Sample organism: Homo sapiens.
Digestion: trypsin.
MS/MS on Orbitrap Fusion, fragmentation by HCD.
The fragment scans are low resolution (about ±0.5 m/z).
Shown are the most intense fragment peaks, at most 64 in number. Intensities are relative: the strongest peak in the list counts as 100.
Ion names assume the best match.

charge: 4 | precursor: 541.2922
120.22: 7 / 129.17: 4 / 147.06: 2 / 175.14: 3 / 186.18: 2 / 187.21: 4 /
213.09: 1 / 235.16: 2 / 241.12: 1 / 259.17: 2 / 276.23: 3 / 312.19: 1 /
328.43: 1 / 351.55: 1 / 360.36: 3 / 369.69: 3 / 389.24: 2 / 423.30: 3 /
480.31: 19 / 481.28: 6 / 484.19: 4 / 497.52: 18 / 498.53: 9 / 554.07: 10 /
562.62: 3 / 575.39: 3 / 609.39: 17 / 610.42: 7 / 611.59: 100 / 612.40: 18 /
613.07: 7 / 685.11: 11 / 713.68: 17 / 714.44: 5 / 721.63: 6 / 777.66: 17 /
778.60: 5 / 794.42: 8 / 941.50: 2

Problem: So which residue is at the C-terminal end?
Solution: It is arginine (R).

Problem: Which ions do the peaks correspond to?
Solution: 175.14: y(1) | 276.23: y(2) | 423.30: y(3) | 480.31: y(4) | 609.39: y(5) | 794.42: y(7) | 941.50: y(8) | 497.52: b(9)++ | 554.07: b(10)++ | 611.59: b(11)++ | 685.11: b(12)++ | 713.68: b(13)++ | 777.66: b(14)++ | 721.63: b(6)-NH3 | 129.17: a(1) | 120.22: immonium F | 481.28: y(4) iso1 | 610.42: y(5) iso1

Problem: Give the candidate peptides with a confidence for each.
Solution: RNVRLVPTGLDFGQEGFTR 99%

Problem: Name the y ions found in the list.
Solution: y1, y2, y3, y4, y5, y7 and y8.

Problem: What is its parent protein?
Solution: 28S rRNA (cytosine(4447)-C(5))-methyltransferase (NOP2, P46087), residues 535 to 553.

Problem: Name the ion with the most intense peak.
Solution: The identity of the m/z 611.59 peak is b(11)++: the first 11 residues (RNVRLVPTGLD), charge 2+.

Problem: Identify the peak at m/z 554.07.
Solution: At m/z 554.07: b(10)++, corresponding to the first 10 residues (RNVRLVPTGL), charge 2+.